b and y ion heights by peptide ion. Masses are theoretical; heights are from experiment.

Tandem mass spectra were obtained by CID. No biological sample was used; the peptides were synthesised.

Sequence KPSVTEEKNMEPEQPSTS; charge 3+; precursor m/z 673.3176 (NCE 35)
207.098	15	y2+
226.155	7	b2+
257.155	1	b5++
294.130	2	y3+
313.187	2	b3+
391.182	211	y4+
412.255	3	b4+
450.245	12	b8++
513.303	3	b5+
519.241	27	y5+
572.787	59	b10++
624.282	37	y11++
637.308	691	b11++
642.346	13	b6+
745.336	282	y7+
750.356	79	b13++
771.388	14	b7+
803.849	7	y14++
814.385	999	b14++
853.383	6	y15++
862.912	21	b15++
874.379	20	y8+
899.483	6	b8+
906.428	268	b16++
956.951	196	b17++
1119.462	2	y10+
1247.557	1	y11+
1273.609	3	b11+

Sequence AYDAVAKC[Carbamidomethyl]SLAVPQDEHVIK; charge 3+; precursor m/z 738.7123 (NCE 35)
235.108	5	b2+
260.197	6	y2+
313.187	6	y5++
350.135	10	b3+
359.265	5	y3+
360.190	3	b7++
370.701	4	y6++
421.172	10	b4+
434.730	9	y7++
440.205	17	b8++
483.256	565	y8++
483.721	565	b9++
496.324	26	y4+
520.240	58	b5+
532.790	67	y9++
540.263	79	b10++
568.309	20	y10++
575.782	87	b11++
591.277	43	b6+
625.316	75	b12++
625.367	75	y5+
668.367	5	y12++
719.372	17	b7+
795.385	2	b15++
812.430	11	y14++
847.948	52	y15++
859.906	13	b16++
868.452	21	y7+
879.403	9	b8+
928.436	14	b17++
933.001	12	y17++
965.505	999	y8+
966.435	474	b9+
977.970	28	b18++
990.515	50	y18++
1064.573	44	y9+
1072.046	3	y19++
1079.519	19	b10+
1135.611	46	y10+
1150.556	164	b11+
1249.625	189	b12+
1335.727	2	y12+
1589.763	3	b15+

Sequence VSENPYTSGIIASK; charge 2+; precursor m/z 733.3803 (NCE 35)
234.145	27	y2+
305.182	76	y3+
316.150	31	b3+
338.205	6	y7++
418.266	136	y4+
430.193	172	b4+
470.261	13	y9++
518.787	84	y10++
527.246	72	b5+
531.350	34	y5+
575.809	149	y11++
588.372	165	y6+
640.330	153	y12++
675.404	309	y7+
683.846	148	y13++
690.309	63	b6+
776.451	183	y8+
791.357	61	b7+
878.389	72	b8+
935.411	56	b9+
939.515	178	y9+
1036.567	999	y10+
1048.495	89	b10+
1150.610	219	y11+
1161.579	96	b11+
1232.616	58	b12+
1279.653	38	y12+
1319.648	51	b13+
1366.685	11	y13+